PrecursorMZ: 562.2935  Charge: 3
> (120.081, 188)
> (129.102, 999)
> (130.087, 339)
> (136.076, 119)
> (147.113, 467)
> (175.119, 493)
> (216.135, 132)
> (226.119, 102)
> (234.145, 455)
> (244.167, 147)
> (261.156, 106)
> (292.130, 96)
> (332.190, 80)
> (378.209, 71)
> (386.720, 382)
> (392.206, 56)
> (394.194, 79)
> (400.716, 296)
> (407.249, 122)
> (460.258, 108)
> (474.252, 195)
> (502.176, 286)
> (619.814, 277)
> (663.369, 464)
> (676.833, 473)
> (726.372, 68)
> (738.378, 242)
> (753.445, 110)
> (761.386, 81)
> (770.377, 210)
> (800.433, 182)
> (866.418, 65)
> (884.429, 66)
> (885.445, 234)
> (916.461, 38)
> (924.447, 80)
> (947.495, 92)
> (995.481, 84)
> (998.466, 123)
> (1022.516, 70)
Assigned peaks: 147.113 [y1], 234.145 [y2], 738.378 [y6], 885.445 [y7], 1022.516 [y8], 407.249 [b3], 663.369 [b5], 332.190 [b5^2], 800.433 [b6], 400.716 [b6^2], 947.495 [b7], 474.252 [b7^2], 619.814 [b9^2], 676.833 [b10^2], 726.372 [b11^2], 129.102 [y1-H2O], 130.087 [y1-NH3], 216.135 [y2-H2O], 392.206 [b6-NH3^2], 292.130 [YQ internal], 120.081 [immonium F], 136.076 [immonium Y]
Call: RHIQQHFYQNVSK
Confidence in the match: 0.99
Runners-up: n/a
Error: -0.4 ppm
Intensity explained: 68%
Bond coverage: 8 of 12
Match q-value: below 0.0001
Order not fixed by the main ion series: R1-I3, Y8-Q9

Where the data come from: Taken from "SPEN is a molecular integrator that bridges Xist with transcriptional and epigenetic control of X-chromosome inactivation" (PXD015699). The sample was prepared from Mus musculus. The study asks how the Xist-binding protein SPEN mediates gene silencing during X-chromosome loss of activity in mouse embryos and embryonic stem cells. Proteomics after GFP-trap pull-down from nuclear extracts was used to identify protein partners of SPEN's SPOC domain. The sample: material: nuclear extract; extract: GFP-trap immunoprecipitate. The proteins were cleaved with trypsin. Spectra were recorded on Q Exactive HF-X using HCD fragmentation.